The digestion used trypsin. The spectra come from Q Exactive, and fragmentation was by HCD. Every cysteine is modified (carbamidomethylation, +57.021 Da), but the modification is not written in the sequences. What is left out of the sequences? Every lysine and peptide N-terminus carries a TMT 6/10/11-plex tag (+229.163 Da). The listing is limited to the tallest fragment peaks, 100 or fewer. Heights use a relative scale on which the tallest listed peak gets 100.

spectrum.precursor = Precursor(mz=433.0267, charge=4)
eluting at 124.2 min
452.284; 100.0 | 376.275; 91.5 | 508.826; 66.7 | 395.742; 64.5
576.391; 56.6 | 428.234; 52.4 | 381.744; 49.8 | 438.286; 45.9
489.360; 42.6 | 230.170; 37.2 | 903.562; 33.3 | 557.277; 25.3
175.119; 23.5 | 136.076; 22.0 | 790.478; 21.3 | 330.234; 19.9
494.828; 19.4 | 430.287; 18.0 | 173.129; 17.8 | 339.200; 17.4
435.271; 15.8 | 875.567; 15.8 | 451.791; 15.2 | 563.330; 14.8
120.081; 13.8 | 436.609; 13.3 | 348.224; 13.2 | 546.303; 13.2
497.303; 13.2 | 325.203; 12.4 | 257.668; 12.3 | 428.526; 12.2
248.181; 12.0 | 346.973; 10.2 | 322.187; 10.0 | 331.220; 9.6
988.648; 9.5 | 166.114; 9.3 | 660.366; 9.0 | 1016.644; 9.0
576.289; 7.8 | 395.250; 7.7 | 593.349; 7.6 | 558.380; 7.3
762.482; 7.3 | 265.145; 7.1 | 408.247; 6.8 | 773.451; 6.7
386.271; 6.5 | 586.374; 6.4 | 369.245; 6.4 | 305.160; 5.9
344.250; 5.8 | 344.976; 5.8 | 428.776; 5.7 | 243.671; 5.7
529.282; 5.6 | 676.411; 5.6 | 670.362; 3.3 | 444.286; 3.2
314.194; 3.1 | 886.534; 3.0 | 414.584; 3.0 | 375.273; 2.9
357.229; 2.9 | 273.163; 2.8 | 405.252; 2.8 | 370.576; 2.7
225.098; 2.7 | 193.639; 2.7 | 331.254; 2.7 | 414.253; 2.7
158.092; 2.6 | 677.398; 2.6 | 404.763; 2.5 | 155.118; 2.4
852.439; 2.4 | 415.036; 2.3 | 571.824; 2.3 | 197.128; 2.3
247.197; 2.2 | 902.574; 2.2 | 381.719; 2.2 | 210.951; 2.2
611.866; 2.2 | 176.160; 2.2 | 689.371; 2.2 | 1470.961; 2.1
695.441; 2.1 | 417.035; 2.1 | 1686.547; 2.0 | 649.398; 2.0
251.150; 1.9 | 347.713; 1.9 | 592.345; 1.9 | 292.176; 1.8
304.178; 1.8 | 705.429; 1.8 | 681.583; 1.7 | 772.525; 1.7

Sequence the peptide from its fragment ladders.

The precursor at m/z 433.0267, charge 4+, has a neutral mass of 1728.078 Da.

From a start of water plus a proton (19.018), the y ions read from the C-terminal end:
y1 376.275: +357.257 = K(+229.16)
y2 489.360: +113.085 = L/I
y3 576.391: +87.031 = S
End of the y ladder to MH+: 1152.69 = a gap, not read here

b series, N-terminal end first, starting from the mass of a proton (1.007):
b1 386.271: +385.264 = R with the terminal +229.16
b3 677.398: +291.127 = a gap that fits Q + Y (order open)
b4 790.478: +113.080 = L/I
b5 903.562: +113.084 = L/I
b6 1016.644: +113.082 = L/I

b 1016.644 plus y 576.391 differs from the neutral mass plus two protons by 137.06 = H

These steps get as far as R[291.127 Da]LLLHSLK, leaving the gaps open. L is written for L/I.

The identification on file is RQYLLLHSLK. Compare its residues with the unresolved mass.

291.127: QY, 291.122 by calculation
Calculated mass 1728.082 Da; observed 1728.078 Da.

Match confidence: 99%
Peak assignments: y1 376.275 | y2 489.360 | y3 576.391 | y4++ 357.229 | b1 386.271 | b1++ 193.639 | b2++ 257.668 | b3 677.398 | b3++ 339.200 | b4 790.478 | b4++ 395.742 | b5 903.562 | b5++ 452.284 | b6 1016.644 | b6++ 508.826 | b8+++ 414.253 | y3-H2O 558.380 | y4-H2O 695.441 | y4-H2O++ 348.224 | y5-H2O++ 404.763 | b2-NH3 497.303 | b3-NH3 660.366 | b4-NH3 773.451 | b5-NH3 886.534 | b8-H2O++ 611.866 | a3 649.398 | a4 762.482 | a5 875.567 | a6 988.648 | p-H2O++++ 428.526 | HS internal 225.098 | LH internal 251.150 | imm. Y 136.076 | cleaved tag 230.170 | b8+++ isotope 414.584 | p-H2O++++ isotope 428.776